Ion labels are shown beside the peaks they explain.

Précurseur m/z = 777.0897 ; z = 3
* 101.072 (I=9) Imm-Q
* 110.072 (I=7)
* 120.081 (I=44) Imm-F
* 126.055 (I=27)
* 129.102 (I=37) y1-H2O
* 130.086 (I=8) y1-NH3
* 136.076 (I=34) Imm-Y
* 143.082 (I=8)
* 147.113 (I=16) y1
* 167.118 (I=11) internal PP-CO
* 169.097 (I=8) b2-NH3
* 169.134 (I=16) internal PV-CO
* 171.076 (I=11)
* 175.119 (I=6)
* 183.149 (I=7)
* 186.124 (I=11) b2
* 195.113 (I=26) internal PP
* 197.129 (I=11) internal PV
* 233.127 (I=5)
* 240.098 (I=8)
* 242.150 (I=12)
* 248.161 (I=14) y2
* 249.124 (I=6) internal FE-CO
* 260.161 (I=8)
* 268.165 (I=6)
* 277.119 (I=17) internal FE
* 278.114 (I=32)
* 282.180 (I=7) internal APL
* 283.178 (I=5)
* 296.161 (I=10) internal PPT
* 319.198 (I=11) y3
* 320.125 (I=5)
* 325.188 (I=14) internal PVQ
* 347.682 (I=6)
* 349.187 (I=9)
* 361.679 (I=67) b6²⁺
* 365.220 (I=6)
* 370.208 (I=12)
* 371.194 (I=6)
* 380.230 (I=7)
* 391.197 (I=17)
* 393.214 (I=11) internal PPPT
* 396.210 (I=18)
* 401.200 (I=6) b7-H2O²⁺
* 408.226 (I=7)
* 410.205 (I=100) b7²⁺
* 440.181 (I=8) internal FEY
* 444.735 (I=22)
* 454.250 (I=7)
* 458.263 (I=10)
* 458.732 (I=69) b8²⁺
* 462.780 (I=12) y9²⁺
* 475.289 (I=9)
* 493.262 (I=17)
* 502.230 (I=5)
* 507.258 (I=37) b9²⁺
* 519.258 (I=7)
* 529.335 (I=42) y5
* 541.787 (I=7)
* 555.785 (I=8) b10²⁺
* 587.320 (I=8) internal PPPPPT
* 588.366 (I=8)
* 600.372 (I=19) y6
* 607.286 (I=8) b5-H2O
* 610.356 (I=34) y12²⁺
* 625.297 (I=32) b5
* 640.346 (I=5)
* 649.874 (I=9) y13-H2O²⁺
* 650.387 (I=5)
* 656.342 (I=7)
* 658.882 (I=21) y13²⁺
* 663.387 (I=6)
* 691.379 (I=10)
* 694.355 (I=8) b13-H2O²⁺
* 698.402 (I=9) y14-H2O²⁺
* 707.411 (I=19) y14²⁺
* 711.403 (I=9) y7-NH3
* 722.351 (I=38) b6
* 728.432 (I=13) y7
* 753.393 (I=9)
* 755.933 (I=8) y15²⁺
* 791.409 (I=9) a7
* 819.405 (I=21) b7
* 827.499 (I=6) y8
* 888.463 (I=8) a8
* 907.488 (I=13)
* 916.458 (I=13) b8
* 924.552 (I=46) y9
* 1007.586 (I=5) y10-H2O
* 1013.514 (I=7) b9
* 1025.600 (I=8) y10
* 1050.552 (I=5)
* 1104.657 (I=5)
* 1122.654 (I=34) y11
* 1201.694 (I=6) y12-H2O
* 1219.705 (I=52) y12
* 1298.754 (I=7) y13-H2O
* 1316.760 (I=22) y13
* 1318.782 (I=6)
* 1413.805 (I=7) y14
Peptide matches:
#1 GKFEYPPPPPPPTPVQAPLATK | near certain, 99%
Modifications: none
Formula: C112H169N25O29
Calculated mass: 2328.2518 Da
Mass error: -1.9 ppm
Matched intensity: 74%
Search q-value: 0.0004
From protein: Protein cup (cup, Q9VMA3)
Protein positions: 50-71
Observed mass: 2328.247 Da
Order not shown by the fragments: G1-K2, F3-Y5, P18-L19

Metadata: The sample comes from Drosophila melanogaster. Experimental condition: strain: w1118; material: ovary; genotype: wild type (control); time: 3-5 days old; treatment: Nxf3 immunoprecipitation; extract: anti-Nxf3 immunoprecipitate, on-bead trypsin digest. The proteins had been digested by trypsin. Peptides were fragmented with HCD and the spectra were recorded on Q Exactive HF.